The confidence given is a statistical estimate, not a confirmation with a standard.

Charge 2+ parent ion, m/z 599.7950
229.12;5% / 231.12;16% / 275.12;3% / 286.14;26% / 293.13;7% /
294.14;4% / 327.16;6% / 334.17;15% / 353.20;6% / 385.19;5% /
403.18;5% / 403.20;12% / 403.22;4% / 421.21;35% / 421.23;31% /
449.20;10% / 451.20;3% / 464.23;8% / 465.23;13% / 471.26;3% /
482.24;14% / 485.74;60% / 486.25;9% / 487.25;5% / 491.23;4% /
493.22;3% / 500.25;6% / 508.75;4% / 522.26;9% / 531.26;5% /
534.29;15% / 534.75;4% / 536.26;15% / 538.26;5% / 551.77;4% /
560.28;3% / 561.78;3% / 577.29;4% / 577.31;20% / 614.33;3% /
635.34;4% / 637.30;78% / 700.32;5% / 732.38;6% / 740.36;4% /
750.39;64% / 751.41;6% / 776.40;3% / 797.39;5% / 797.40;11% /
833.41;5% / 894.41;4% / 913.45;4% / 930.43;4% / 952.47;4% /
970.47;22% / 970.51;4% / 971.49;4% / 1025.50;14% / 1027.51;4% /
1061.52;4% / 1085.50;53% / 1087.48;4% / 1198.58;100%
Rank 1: LDGYITDKHH, almost certain
PTMs: none
Chemical formula: C53H79N15O17
Calculated monoisotopic mass: 1197.5778 Da
Precursor error: -2.0 ppm
Matched intensity: 63%
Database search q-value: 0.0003
Protein match: OAR protein (CCNA_00974, A0A0H3C6X0)
Organism: Caulobacter vibrioides
Measured neutral mass: 1197.575 Da
Peptide ends: one end was not made by the enzyme
What each peak is: b2 (229.12) | y2-H2O (275.12) | b3 (286.14) | int(GYI) (334.17) | y3-H2O (403.22) | y3 (421.23) | b4 (449.20) | y8++ (485.74) | b9++ (522.26) | y4 (536.26) | y5 (637.30) | y6-H2O (732.38) | y6 (750.39) | y7 (913.45) | y8-H2O (952.47) | y8 (970.47) | b9-H2O (1025.50) | y9 (1085.50) | prec (1198.58)

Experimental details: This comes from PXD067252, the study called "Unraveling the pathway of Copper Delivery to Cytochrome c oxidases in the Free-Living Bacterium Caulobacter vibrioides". Sample source (organism): Caulobacter vibrioides NA1000. Experimental condition: strain: NA1000; material: whole cells. The digest was prepared with trypsin. Measurements were performed with timsTOF Pro as the instrument.